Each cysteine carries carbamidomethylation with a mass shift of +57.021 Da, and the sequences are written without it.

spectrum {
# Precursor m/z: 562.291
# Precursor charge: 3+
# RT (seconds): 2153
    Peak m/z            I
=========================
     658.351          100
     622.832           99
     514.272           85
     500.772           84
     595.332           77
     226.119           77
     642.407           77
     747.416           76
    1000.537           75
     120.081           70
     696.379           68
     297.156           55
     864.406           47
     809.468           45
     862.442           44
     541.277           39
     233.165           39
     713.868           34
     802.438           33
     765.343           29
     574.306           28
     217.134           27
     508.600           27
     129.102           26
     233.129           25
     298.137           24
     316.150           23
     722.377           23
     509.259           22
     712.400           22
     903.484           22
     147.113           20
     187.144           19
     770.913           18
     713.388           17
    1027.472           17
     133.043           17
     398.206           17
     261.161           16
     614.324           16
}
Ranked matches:
- (carb)-TPQAPFPTCPNRKK - 99%
PTMs: carbamylation on the N-terminus | Formula: C73H117N23O21S | Calculated mass: 1683.8515 Da | Intensity explained: 59% | Bonds covered: 10 of 13 | Species: Homo sapiens | Residues whose order the peaks leave open: P10-K13
Peak assignments: 120.081 is imm. F, 129.102 is y1-H2O, 133.043 is imm. C(cam), 147.113 is y1, 226.119 is int(PQ), 297.156 is int(PQA), 500.772 is y8++, 514.272 is y13+++, 541.277 is int(PQAPF), 574.306 is y9++, 614.324 is y10-NH3++, 622.832 is y10++, 642.407 is y5, 658.351 is y11++, 713.868 is y12-NH3++, 722.377 is y12++, 770.913 is y13++, 802.438 is y6, 903.484 is y7, 1000.537 is y8

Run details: The biological material was derived from Homo sapiens. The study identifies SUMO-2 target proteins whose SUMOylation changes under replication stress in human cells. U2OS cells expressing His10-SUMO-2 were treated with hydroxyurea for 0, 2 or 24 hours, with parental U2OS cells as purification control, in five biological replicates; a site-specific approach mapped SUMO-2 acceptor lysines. Sample conditions: strain: U2OS; treatment: untreated; time: 0 h; extract: His10-SUMO-2 conjugate purification (denaturing). Enzyme used for proteolysis: trypsin. How were the ions fragmented? By HCD.